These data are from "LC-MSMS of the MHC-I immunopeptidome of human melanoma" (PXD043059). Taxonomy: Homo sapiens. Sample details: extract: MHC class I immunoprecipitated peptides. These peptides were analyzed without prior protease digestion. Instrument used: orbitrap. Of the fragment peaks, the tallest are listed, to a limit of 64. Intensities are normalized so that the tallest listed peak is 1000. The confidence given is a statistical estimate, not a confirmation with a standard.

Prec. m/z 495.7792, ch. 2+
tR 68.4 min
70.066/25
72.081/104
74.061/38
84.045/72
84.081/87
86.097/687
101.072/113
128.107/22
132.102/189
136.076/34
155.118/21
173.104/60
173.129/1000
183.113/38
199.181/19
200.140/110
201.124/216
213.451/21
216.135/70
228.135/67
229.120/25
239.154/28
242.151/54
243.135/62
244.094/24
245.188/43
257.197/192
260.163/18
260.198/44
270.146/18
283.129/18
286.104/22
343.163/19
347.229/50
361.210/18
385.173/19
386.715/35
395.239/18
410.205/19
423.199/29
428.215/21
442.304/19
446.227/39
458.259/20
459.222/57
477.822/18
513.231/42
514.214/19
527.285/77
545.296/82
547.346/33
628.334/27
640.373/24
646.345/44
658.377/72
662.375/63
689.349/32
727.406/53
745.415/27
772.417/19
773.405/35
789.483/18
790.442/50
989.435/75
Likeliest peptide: SLQDSLSKL
Certainty: very high, 99%
Modified residues: none | Error: +4.6 ppm | Intensity explained: 62% | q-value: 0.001 | Residues whose order the peaks leave open: S1-L2, S5-L6
Peak identities: 84.05 -> imm(Q-NH3) | 84.08 -> imm(K-NH3) | 86.10 -> imm(L/I) | 101.07 -> imm(Q) | 132.10 -> y1 | 173.13 -> a2 | 183.11 -> b2-H2O | 201.12 -> b2 | 216.14 -> internal SK | 242.15 -> internal LQ | 244.09 -> internal QD | 260.20 -> y2 | 347.23 -> y3 | 386.72 -> y7-H2O^2 | 442.30 -> y4-H2O | 513.23 -> b5-H2O | 514.21 -> b5-NH3 | 547.35 -> y5 | 662.38 -> y6 | 772.42 -> y7-H2O | 773.41 -> y7-NH3